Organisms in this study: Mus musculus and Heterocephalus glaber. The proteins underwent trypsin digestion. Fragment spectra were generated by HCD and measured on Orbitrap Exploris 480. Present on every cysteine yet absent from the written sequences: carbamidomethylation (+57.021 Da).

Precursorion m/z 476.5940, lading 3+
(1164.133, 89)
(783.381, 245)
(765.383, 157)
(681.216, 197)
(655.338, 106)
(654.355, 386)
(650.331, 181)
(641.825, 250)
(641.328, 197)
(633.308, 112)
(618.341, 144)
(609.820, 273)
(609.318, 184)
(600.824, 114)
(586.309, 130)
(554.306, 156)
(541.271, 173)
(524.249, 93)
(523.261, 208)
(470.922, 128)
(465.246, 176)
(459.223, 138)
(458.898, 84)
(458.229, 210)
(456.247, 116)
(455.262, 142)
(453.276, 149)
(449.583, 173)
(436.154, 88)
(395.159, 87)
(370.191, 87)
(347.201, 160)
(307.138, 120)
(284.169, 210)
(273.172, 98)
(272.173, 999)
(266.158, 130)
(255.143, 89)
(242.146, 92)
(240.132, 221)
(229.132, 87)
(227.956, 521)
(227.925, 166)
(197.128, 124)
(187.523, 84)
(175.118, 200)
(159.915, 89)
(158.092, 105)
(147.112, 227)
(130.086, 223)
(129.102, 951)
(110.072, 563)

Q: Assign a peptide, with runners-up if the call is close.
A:
1) KQIM(+15.99)KEIQEHK (confidence 99%)

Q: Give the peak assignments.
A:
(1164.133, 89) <n/a>
(783.381, 245) <y6+>
(765.383, 157) <y6-H2O+>
(681.216, 197) <n/a>
(655.338, 106) <n/a>
(654.355, 386) <y5+>
(650.331, 181) <y10++>
(641.825, 250) <y10-NH3++>
(641.328, 197) <b10++>
(633.308, 112) <n/a>
(618.341, 144) <n/a>
(609.820, 273) <n/a>
(609.318, 184) <n/a>
(600.824, 114) <n/a>
(586.309, 130) <y9++>
(554.306, 156) <y9-CH4SO++>
(541.271, 173) <y4+>
(524.249, 93) <y4-NH3+>
(523.261, 208) <y4-H2O+>
(470.922, 128) <prec-NH3+++>
(465.246, 176) <n/a>
(459.223, 138) <n/a>
(458.898, 84) <n/a>
(458.229, 210) <n/a>
(456.247, 116) <y7++>
(455.262, 142) <prec-CH4SO+++>
(453.276, 149) <b4-CH4SO+>
(449.583, 173) <n/a>
(436.154, 88) <n/a>
(395.159, 87) <n/a>
(370.191, 87) <n/a>
(347.201, 160) <n/a>
(307.138, 120) <n/a>
(284.169, 210) <y2+>
(273.172, 98) <n/a>
(272.173, 999) <n/a>
(266.158, 130) <y2-H2O+>
(255.143, 89) <n/a>
(242.146, 92) <n/a>
(240.132, 221) <b2-NH3+>
(229.132, 87) <n/a>
(227.956, 521) <n/a>
(227.925, 166) <n/a>
(197.128, 124) <n/a>
(187.523, 84) <n/a>
(175.118, 200) <n/a>
(159.915, 89) <n/a>
(158.092, 105) <n/a>
(147.112, 227) <y1+>
(130.086, 223) <y1-NH3+>
(129.102, 951) <y1-H2O+>
(110.072, 563) <immonium H>